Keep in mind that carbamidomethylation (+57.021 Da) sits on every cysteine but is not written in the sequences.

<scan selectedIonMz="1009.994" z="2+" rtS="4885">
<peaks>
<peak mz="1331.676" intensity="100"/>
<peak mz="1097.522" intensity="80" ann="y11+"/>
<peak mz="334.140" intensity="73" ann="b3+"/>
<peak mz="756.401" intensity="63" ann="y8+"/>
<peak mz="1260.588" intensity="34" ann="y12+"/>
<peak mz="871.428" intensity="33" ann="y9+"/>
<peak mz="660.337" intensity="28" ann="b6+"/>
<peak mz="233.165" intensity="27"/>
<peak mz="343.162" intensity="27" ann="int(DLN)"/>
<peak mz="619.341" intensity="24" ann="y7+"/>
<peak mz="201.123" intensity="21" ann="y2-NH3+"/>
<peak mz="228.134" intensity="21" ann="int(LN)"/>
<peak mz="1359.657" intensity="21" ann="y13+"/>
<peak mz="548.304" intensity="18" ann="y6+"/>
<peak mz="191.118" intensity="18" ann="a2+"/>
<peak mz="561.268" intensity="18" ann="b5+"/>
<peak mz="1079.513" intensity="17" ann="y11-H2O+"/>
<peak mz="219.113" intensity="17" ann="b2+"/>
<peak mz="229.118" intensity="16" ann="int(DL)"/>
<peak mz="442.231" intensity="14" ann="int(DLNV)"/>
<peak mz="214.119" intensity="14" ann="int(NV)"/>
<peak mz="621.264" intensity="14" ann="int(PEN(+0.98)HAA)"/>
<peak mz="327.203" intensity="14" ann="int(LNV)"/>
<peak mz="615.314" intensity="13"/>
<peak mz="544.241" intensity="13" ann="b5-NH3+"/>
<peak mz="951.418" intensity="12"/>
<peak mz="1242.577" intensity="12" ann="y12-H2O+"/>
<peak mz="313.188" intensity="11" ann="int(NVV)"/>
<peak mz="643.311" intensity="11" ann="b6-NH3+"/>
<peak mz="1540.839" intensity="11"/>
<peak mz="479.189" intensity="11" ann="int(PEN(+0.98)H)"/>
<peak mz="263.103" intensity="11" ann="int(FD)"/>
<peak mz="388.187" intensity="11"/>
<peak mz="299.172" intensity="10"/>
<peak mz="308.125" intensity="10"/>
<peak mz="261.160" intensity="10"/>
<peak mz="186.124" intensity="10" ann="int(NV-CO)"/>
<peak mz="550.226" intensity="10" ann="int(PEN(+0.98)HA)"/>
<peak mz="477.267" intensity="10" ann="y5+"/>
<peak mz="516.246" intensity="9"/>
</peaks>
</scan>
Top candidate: AFDLNVVYPEN(+0.98)HAASTAAK, very strong, 99%
Modified residues: deamidation on N11
Elemental formula: C90H135N23O30
Calculated monoisotopic mass: 2017.9745 Da
Share of listed intensity explained: 76%
Cleavages seen: 11 of 18
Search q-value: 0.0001
Protein: R-phenyllactate dehydratase, medium subunit (fldB, D5RC20)
Location: 61-79
Species: Fusobacterium nucleatum
Order taken from the database: A1-F2, L4-N5, P9-E10, S15-K19

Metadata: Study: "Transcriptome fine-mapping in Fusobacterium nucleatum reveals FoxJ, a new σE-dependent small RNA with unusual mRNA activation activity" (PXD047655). This sample is of Fusobacterium nucleatum subsp. nucleatum ATCC 23726 origin. Sample details: strain: ATCC 23726; material: cells; genome: NZ_CP028109.1. Peptides were generated by digestion with trypsin. Instrument used: Orbitrap Fusion. Fragmentation used: HCD.